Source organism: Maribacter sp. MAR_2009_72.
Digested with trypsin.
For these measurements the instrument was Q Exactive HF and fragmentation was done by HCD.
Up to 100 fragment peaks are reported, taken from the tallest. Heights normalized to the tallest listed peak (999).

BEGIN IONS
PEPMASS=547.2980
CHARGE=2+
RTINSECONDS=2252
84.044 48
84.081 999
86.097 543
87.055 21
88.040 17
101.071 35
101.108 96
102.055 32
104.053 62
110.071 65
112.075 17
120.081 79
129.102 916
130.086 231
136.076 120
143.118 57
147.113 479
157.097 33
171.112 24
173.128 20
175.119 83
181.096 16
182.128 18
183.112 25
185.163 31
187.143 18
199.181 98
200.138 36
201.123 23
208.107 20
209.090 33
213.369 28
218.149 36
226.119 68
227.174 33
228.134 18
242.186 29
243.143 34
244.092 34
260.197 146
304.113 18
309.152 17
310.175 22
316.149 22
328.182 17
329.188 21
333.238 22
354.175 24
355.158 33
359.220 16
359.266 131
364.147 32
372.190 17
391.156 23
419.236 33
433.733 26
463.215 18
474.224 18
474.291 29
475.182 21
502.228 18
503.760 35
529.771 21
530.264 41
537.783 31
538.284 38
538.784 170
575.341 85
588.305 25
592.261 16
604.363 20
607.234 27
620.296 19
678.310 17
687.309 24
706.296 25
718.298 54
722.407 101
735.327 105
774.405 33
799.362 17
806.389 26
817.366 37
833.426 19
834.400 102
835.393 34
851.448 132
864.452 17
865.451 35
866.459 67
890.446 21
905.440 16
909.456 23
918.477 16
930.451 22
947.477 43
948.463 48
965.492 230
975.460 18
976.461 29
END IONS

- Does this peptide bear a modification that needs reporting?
  No, none to report.

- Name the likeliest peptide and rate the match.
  {"KNEFTDVLK": "very strong"}

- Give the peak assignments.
  84.044 E-H2O immonium
84.081 K-NH3 immonium
86.097 L/I immonium
87.055 N immonium
88.040 D immonium
101.108 a1
102.055 E immonium
120.081 F immonium
129.102 y1-H2O
130.086 y1-NH3
147.113 y1
226.119 b2-NH3
242.186 y2-H2O
243.143 b2
244.092 NE internal
260.197 y2
316.149 TDV internal
354.175 b3-H2O
355.158 b3-NH3
359.266 y3
364.147 FTD internal
372.190 b3
463.215 FTDV internal
474.291 y4
502.228 b4-NH3
538.284 parent-H2O 2+
538.784 parent-NH3 2+
575.341 y5
620.296 b5
718.298 b6-NH3
722.407 y6
735.327 b6
817.366 b7-NH3
833.426 y7-H2O
834.400 b7
851.448 y7
930.451 b8-NH3
947.477 b8
948.463 y8-NH3
965.492 y8

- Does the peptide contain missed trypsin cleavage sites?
  Yes, 1: after K1.

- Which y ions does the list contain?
  y1, y2, y3, y4, y5, y6, y7 and y8.

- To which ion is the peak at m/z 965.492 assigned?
  That peak, m/z 965.492, is y8: the last 8 residues (NEFTDVLK), charge 1+.